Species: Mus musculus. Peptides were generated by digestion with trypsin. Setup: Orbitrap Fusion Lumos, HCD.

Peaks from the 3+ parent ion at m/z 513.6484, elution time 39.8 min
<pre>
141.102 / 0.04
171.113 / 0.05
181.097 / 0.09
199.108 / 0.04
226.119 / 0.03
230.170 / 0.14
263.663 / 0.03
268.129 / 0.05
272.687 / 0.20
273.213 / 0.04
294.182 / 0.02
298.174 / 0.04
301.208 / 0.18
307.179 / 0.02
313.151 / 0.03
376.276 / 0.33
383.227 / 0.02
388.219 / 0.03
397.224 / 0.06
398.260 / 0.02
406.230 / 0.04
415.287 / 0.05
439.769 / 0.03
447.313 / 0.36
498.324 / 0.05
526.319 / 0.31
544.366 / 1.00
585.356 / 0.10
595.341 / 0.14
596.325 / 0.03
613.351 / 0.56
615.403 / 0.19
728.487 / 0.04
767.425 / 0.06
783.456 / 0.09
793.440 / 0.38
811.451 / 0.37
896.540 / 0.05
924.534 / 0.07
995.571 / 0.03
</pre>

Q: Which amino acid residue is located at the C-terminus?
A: It is lysine (K).

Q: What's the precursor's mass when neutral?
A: By the relation M = (m/z − 1.00728) × 3, M is 1537.923 Da.

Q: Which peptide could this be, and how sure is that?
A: (+229.16)-APQSPTLAPAK(+229.16), very high

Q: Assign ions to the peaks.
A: 376.276 [y1], 447.313 [y2], 544.366 [y3], 272.687 [y3++], 615.403 [y4], 728.487 [y5], 301.208 [b1], 398.260 [b2], 526.319 [b3], 613.351 [b4], 811.451 [b6], 924.534 [b7], 995.571 [b8], 595.341 [b4-H2O], 596.325 [b4-NH3], 793.440 [b6-H2O], 273.213 [a1], 498.324 [a3], 585.356 [a4], 783.456 [a6], 896.540 [a7], 171.113 [int PT-CO], 181.097 [int PT-H2O], 199.108 [int PT], 226.119 [int PQ], 313.151 [int PQS], 383.227 [int PTLA], 230.170 [tag ion]

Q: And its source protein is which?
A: Coxsackievirus and adenovirus receptor homolog (Cxadr, P97792), residues 329 to 339.